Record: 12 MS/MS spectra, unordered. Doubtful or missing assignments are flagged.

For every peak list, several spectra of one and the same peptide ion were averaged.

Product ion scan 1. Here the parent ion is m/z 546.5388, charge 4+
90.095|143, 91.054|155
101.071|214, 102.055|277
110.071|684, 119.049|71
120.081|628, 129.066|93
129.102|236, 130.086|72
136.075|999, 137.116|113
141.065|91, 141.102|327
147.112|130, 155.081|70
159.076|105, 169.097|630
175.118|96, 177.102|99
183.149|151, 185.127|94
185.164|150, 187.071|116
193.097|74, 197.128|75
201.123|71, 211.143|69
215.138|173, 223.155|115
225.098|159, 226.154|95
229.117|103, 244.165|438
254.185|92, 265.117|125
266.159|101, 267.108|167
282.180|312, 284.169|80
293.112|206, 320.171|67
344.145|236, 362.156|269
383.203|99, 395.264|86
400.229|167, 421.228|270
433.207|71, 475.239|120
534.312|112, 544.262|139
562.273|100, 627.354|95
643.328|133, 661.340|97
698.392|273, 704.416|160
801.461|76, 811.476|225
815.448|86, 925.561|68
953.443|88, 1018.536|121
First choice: SHHISVYEIVGEQGLLHEK[Label:13C(6)15N(2)]
Certainty: confident
Alternatives: n/a
Modifications: a heavy SILAC label on K19 | Taxon: Escherichia coli | Residues the ladder does not order: S1-H2, Y7-E8, I9-V10, G11-Q13, G14-L15, E18-K19
Fragment ions: Imm-Y 136.075, Imm-H 110.071, Imm-E 102.055, y3 421.228, b3 362.156, b3-H2O 344.145, Imm-Q 101.071, y6 704.416, b2 225.098, b5-H2O 544.262, b6-H2O 643.328, y9 1018.536, b4 475.239, y1-H2O 137.116, y4 534.312, b4-H2O++ 229.117, y2-H2O 266.159, b5 562.273, b6 661.340, b8 953.443, y7-NH3 815.448, y2 284.169

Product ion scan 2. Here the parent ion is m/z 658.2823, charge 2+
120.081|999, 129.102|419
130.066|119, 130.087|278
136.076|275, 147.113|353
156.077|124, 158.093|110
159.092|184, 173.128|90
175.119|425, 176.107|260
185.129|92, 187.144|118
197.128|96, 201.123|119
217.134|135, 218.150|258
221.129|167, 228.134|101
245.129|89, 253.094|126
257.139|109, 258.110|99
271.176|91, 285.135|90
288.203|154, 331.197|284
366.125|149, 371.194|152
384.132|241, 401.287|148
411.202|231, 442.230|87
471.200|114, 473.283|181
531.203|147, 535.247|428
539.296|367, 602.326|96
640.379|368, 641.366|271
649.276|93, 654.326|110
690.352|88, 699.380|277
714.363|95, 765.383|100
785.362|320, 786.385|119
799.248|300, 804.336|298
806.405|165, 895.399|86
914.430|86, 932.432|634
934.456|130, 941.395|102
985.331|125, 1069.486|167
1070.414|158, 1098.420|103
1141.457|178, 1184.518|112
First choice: MDHFMDWLAK plus a sodium ion in place of a proton (+21.982 Da), site not determined
Certainty: confident
Alternatives: n/a
Taxon: Escherichia coli
Fragment ions: Imm-F 120.081, y7 932.432, y8++ 535.247, y1-H2O 129.102, y1 147.113, y6 785.362, b6 799.248, y1-NH3 130.087, y2 218.150, b3 384.132, Imm-W 159.092, y8 1069.486, a8 1070.414, b3-H2O 366.125, b4 531.203, int DH 253.094, b7 985.331, y2-NH3 201.123, y9 1184.518, y5 654.326, int HF-CO 257.139, b8 1098.420, precursor-H2O++ 649.276, int LA 185.129, int HF 285.135, y7-H2O 914.430

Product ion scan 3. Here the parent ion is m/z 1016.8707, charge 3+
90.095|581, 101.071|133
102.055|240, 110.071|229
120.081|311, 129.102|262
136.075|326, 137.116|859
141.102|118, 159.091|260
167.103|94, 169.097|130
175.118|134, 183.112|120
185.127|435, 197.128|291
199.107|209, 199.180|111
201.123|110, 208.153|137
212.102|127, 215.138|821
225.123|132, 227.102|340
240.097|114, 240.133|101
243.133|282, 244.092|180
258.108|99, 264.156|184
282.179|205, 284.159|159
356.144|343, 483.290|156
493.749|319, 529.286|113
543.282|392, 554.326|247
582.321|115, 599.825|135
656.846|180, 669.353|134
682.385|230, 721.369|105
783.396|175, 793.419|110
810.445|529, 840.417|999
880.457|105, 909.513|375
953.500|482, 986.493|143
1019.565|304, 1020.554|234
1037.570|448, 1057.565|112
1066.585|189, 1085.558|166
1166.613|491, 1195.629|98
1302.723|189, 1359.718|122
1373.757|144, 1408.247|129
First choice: ELPPEER[Label:13C(6)15N(4)]PAAGAVINEAKEQVQQALNAR[Label:13C(6)15N(4)]
Certainty: probable
Alternatives: n/a
Modifications: a heavy SILAC label on R7 and a heavy SILAC label on R28 | Taxon: Escherichia coli | Residues the ladder does not order: E1-L2, P3-K18, L25-A27
Fragment ions: a2 215.138, y7 810.445, y10 1166.613, y9 1037.570, y1 185.127, y8 909.513, int PEE 356.144, b2 243.133, y5 554.326, a1 102.055, y6 682.385, y4 483.290, Imm-Q 101.071, b2-H2O 225.123, y7-NH3 793.419, int PAA 240.133

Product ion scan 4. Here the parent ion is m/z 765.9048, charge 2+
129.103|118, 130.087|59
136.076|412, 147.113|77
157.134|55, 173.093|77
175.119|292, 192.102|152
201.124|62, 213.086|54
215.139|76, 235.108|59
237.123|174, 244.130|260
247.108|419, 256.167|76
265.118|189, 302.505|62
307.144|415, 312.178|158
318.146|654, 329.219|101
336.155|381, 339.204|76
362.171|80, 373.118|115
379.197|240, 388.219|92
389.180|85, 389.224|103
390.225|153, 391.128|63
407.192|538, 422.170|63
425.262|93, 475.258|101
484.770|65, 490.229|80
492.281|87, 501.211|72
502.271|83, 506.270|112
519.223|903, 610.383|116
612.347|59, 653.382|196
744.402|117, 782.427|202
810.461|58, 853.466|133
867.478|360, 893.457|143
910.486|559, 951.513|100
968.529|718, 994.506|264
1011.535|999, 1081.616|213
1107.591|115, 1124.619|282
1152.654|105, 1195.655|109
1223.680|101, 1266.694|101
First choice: YTAAITGAEGK[Carbamyl]IHR
Certainty: confident
Alternatives: n/a
Modifications: carbamylation on K11 | Taxon: Escherichia coli | Residues the ladder does not order: Y1-T2, G10-K11
Fragment ions: y9 1011.535, b3-H2O 318.146, y8 910.486, b4 407.192, b2-H2O 247.108, Imm-Y 136.076, b3 336.155, y1 175.119, y10 1124.619, y9-NH3 994.506, int TAA 244.130, a4 379.197, y6 782.427, y5 653.382, b2 265.118, a2 237.123, y2 312.178, y8-NH3 893.457, y7 853.466, y10-NH3 1107.591, y9++ 506.270, y11 1195.655, y12 1266.694, y3 425.262, b4-H2O 389.180, b5-H2O 502.271, int TA 173.093, int IT 215.139, int AAI 256.167

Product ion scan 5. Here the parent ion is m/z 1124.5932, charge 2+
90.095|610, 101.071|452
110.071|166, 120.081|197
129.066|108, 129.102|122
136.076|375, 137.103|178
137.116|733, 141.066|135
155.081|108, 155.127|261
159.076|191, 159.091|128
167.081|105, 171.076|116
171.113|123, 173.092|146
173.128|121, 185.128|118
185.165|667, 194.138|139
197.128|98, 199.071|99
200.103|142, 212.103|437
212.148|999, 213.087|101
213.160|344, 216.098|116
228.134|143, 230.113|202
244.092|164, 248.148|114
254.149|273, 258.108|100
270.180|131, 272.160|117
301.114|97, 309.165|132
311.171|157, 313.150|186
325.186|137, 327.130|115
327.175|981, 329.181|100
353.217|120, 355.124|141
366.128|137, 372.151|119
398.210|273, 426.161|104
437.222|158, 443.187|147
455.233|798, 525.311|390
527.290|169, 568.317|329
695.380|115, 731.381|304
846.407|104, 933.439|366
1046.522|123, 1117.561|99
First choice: TSQEK[Label:13C(6)15N(2)]LTWLNVNDALSIDGK[Label:13C(6)15N(2)]
Certainty: probable
Alternatives: n/a
Modifications: a heavy SILAC label on K5 and a heavy SILAC label on K20 | Taxon: Escherichia coli | Residues the ladder does not order: T1-L6, T7-L15, S16-I17
Fragment ions: y2 212.148, y3 327.175, y1-H2O 137.116, Imm-Q 101.071, int ALS-H2O 254.149, y1 155.127, y5 527.290, int NVND 443.187, y2-H2O 194.138, y3-H2O 309.165, Imm-W 159.091, int ALS 272.160, b2-H2O 171.076, b6 695.380, int NDA 301.114

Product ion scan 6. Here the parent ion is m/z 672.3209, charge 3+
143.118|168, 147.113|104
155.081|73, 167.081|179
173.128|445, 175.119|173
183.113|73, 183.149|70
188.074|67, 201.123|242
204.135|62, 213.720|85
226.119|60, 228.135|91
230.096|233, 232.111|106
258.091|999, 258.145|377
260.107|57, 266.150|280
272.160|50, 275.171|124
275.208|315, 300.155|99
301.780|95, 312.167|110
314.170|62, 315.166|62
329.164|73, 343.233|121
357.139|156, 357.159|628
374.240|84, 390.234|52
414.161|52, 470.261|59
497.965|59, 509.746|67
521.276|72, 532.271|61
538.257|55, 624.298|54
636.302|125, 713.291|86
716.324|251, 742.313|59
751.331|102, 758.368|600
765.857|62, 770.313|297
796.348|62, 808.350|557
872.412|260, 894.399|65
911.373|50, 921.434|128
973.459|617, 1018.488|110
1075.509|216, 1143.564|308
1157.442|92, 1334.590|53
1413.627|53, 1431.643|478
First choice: YDNLKSLGITNPEEIDR, carrying a potassium ion in place of a proton (+37.956 Da) at an undetermined site
Certainty: probable
Alternatives: n/a
Taxon: Escherichia coli
Fragment ions: y8 973.459, y6 758.368, y1 175.119, y4 532.271

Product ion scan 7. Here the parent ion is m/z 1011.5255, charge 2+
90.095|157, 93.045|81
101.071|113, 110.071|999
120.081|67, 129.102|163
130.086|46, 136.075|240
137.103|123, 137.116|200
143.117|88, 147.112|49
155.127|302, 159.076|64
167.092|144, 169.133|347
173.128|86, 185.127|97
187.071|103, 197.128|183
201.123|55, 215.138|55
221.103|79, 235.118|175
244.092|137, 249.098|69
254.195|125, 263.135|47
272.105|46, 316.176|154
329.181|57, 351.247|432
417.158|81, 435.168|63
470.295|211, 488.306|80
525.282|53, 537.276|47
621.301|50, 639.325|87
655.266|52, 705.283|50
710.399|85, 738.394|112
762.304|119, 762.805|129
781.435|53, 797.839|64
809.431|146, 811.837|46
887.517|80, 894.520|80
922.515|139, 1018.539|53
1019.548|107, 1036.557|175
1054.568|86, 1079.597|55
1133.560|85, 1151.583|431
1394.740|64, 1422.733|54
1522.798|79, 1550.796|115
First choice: RN[Deamidated]MINVALNN[Deamidated]GTLQHPVK[Deamidated]
Certainty: unlikely
Alternatives: QTLVRNNGSEVQSLDPHK - unlikely; RNMINVALNN[Deamidated]GTLQ[Deamidated]HPVK[Deamidated] - unlikely; RNMINVALN[Deamidated]N[Deamidated]GTLQHPVK[Deamidated] - unlikely
Fragment ions, assuming the first: Imm-H 110.071, Imm-Q 101.071, y1-H2O 130.086

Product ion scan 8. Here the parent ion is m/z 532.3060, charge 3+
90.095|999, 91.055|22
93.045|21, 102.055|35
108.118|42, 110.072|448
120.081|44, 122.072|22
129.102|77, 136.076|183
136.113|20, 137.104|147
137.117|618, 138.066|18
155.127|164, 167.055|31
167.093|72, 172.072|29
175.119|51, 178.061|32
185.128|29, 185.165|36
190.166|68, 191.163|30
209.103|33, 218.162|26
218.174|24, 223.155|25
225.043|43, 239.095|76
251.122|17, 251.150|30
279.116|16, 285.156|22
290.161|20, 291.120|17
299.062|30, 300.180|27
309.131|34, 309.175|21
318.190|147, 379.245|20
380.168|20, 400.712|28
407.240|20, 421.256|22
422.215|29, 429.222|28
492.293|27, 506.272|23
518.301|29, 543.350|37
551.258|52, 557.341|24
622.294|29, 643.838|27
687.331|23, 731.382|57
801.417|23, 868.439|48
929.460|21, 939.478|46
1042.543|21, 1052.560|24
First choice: K[Label:13C(6)15N(2)]VIGHLAHGNLEYK[Label:13C(6)15N(2)]
Certainty: confident
Alternatives: n/a
Modifications: a heavy SILAC label on K1 and a heavy SILAC label on K14 | Taxon: Escherichia coli | Residues the ladder does not order: K1-H5, G9-N10, L11-E12
Fragment ions: y1-H2O 137.117, Imm-H 110.072, Imm-Y 136.076, y1 155.127, y2 318.190, y6 731.382, y7 868.439, y8 939.478, b5 543.350, Imm-E 102.055, int HGN 309.131, int HGNL 422.215, b10++ 518.301, y3-H2O 429.222, y2-H2O 300.180, b2-H2O 218.174, y9 1052.560, int GNL 285.156, int IGHL 421.256, int AHGN 380.168, int VIGH 407.240

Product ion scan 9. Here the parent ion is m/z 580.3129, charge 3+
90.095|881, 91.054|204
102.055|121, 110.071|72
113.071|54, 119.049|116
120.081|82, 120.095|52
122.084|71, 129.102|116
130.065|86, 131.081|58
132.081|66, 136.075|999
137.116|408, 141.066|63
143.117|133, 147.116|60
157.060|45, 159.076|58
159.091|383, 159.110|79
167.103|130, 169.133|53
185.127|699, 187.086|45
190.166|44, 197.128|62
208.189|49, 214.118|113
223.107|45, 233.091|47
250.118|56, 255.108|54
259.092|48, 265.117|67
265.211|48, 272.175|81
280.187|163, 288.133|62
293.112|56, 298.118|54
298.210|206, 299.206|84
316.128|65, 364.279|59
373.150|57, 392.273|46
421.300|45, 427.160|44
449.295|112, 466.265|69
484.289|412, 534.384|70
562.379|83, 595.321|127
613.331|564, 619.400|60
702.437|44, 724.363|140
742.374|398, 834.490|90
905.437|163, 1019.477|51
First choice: K[Label:13C(6)15N(2)]VGVGLGTNYEEWLR[Label:13C(6)15N(4)]
Certainty: confident
Alternatives: n/a
Modifications: a heavy SILAC label on K1 and a heavy SILAC label on R15 | Taxon: Escherichia coli | Residues the ladder does not order: K1-V4
Fragment ions: Imm-Y 136.075, y1 185.127, y4 613.331, y3 484.289, y5 742.374, Imm-W 159.091, y2 298.210, y6 905.437, y5-H2O 724.363, y4-H2O 595.321, Imm-E 102.055, int GVG 214.118, b5 449.295, b9 834.490, b6 562.379, a6 534.384, int YE-CO 265.117, int EW 316.128, int GT-H2O 141.066, int EW-CO 288.133, b7 619.400, a4 364.279, int GT-CO 131.081, int GT 159.076, int YE 293.112, int EW-H2O 298.118, y7 1019.477, a2 208.189, a3 265.211, int EE 259.092, b4 392.273, a5 421.300, b8-H2O 702.437

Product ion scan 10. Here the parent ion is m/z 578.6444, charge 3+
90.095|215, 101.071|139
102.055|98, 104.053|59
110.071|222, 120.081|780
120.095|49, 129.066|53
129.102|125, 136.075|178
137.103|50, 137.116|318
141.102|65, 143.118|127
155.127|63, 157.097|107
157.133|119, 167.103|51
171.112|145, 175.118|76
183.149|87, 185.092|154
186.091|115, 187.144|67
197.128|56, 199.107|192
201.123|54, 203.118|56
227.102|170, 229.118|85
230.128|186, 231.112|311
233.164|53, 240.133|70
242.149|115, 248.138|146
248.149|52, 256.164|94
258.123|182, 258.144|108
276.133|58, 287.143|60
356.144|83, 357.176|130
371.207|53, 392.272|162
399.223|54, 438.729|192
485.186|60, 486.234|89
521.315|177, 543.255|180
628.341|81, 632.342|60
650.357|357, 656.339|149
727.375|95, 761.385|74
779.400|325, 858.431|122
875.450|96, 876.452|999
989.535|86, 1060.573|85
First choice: QFIDGLALPEEEK[Label:13C(6)15N(2)]AR[Label:13C(6)15N(4)]
Certainty: confident
Alternatives: n/a
Modifications: a heavy SILAC label on K13 and a heavy SILAC label on R15 | Taxon: Escherichia coli | Residues the ladder does not order: Q1-F2, I3-L6, A14-R15
Fragment ions: y7 876.452, Imm-F 120.081, y5 650.357, y6 779.400, int PE-CO 199.107, y7++ 438.729, b2-H2O 258.123, b5-H2O 543.255, y4 521.315, int PE 227.102, y3 392.272, b6-H2O 656.339, a2 248.138, int GL 171.112, a1 101.071, int DGLA 357.176, int GL-CO 143.118, int GLA 242.149, Imm-E 102.055, b7-H2O 727.375, y2 256.164, b4-H2O 486.234, y8 989.535, y9 1060.573, int ID 229.118, int PEE 356.144, y6-H2O 761.385, y5-H2O 632.342, int PEEE 485.186, b2 276.133, int IDGL 399.223, int ID-CO 201.123, b3-H2O 371.207

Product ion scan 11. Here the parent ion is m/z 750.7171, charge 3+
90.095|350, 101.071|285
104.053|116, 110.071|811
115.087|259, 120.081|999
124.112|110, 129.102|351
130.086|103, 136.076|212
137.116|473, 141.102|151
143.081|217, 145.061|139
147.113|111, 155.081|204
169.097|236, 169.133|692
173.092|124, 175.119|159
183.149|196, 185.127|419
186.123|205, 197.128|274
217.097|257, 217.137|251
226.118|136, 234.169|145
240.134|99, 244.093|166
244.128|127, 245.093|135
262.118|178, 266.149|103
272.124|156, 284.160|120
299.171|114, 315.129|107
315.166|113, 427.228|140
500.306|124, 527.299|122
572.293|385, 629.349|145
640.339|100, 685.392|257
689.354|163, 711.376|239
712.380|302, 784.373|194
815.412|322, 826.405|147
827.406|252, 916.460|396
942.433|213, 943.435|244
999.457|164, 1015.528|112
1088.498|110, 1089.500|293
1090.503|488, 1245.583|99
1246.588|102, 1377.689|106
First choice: FNPPKVEGK[Label:13C(6)15N(2)]DDVTGEELTTR[Label:13C(6)15N(4)]
Certainty: probable
Alternatives: n/a
Modifications: a heavy SILAC label on K9 and a heavy SILAC label on R20 | Taxon: Escherichia coli | Residues the ladder does not order: F1-N2, P3-K9, G14-E15, L17-T19
Fragment ions: Imm-F 120.081, y1 185.127, y8 916.460, y7 815.412, b2 262.118, y5 629.349, b2-NH3 245.093, y4 500.306, y9 1015.528, y11 iso1 1246.588, y11 1245.583

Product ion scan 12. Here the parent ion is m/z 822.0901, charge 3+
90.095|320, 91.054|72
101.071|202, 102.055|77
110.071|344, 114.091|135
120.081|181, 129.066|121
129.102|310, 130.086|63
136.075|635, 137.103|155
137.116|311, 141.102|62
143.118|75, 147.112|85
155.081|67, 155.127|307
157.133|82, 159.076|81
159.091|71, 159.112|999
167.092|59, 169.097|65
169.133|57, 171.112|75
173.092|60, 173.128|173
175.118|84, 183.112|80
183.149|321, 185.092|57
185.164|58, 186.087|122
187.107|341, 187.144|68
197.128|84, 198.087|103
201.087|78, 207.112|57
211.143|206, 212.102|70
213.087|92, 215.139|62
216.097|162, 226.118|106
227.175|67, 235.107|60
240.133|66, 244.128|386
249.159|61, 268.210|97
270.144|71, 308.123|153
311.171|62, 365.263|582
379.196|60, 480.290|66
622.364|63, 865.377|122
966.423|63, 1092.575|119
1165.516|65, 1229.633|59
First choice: SVGASLSGYIAQTHGDQGLAADPIK[Label:13C(6)15N(2)]
Certainty: probable
Alternatives: n/a
Modifications: a heavy SILAC label on K25 | Taxon: Escherichia coli | Residues the ladder does not order: S1-V2, A4-T13, G15-L19
Fragment ions: a2 159.112, Imm-Y 136.075, y3 365.263, b3 244.128, Imm-H 110.071, b2 187.107, int PI-CO 183.149, y1-H2O 137.116, y1 155.127, int PI 211.143, Imm-Q 101.071, int GAS 216.097, int SGY 308.123, int QG 186.087, int GA 129.066, y11 1092.575, b3-H2O 226.118, int GAS-H2O 198.087, y2 268.210, int DP 213.087, int AS 159.076, int GL-CO 143.118, int GL 171.112, y4 480.290, b2-H2O 169.097, y6 622.364, y12 1229.633, int DP-CO 185.092

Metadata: The sample comes from Escherichia coli. MS2 fragmentation method: HCD.